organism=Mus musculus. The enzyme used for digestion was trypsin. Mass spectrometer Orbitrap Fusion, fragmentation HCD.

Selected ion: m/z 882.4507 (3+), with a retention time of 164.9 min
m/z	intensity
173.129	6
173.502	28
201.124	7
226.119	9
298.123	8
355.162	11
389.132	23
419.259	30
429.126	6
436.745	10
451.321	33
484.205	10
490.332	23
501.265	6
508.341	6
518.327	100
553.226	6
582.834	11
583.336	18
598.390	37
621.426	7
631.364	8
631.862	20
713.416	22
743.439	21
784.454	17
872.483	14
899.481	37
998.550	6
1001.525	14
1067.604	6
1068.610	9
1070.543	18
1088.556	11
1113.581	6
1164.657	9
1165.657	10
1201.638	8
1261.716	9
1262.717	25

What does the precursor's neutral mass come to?
Computed: 2644.330 Da. Method: (m/z − 1.00728) × 3.

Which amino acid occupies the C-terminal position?
Lysine, i.e. K.

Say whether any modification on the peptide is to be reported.
Affirmative: a TMTpro tag on the N-terminus and a TMTpro tag on K18.

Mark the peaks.
451.321  y1
598.390  y2
713.416  y3
784.454  y4
899.481  y5
998.550  y6
1113.581  y7
419.259  b1
518.327  b2
743.439  b4
872.483  b5
1001.525  b6
1088.556  b7
1201.638  b8
1070.543  b7-H2O
490.332  a2
173.129  internal SL-CO
201.124  internal SL
226.119  internal PQ
355.162  internal PQE
484.205  internal PQEE

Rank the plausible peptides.
1. (tmtpro)-NVPQEESLEDSDVDADFK(tmtpro) | 90%